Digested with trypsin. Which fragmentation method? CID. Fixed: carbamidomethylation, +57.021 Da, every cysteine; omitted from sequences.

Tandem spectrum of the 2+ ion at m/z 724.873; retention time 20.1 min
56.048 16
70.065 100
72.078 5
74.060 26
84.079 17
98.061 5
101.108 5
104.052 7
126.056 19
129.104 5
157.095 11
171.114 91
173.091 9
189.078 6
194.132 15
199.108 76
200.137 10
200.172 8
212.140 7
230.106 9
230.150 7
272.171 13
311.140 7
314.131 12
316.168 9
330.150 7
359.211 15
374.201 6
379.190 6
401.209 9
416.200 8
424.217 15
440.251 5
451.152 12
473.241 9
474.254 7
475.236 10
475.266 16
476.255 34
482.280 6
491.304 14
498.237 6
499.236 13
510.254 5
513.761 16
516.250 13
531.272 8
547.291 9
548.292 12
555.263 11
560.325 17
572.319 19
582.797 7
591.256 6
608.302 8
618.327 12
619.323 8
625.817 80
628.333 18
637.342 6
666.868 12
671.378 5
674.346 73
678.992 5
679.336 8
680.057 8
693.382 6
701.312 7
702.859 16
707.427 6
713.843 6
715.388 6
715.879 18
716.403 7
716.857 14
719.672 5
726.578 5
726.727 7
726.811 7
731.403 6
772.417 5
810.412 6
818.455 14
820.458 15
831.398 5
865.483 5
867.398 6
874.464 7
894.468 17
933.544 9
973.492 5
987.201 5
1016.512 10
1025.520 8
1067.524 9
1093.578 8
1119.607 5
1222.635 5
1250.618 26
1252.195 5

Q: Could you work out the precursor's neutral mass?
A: First m/z − 1.00728, then × 2: 1447.731 Da.

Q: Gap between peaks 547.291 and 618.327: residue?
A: Subtraction gives 71.036, which matches the residue mass of alanine (A) (71.037).

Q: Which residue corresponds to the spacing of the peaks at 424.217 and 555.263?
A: gap=131.046; residue=methionine (M); residue mass=131.040

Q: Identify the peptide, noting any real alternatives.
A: TPPQMYLAAPMTK
Confidence: strong, 90%

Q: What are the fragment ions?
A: immonium P = 70.065, a2 = 171.114, y11^2+ = 625.817, b2 = 199.108, y12^2+ = 674.346, y4 = 476.255, y11 = 1250.618, a1 = 74.060, y8 = 894.468, b4 = 424.217, y6 = 618.327, b5 = 555.263, y5 = 547.291, y9 = 1025.520, int(PMT) = 330.150, immonium M = 104.052, y2-H2O = 230.150, y7 = 731.403, y1-H2O = 129.104, b9 = 973.492, b7 = 831.398, immonium K = 101.108
Another precursor seems to contribute: VGATGEIFVVNSPR, 2+, precursor 723.39. Ions: y2 = 272.171, y5 = 572.319, b7 = 628.333, y7 = 818.455, b9 = 874.464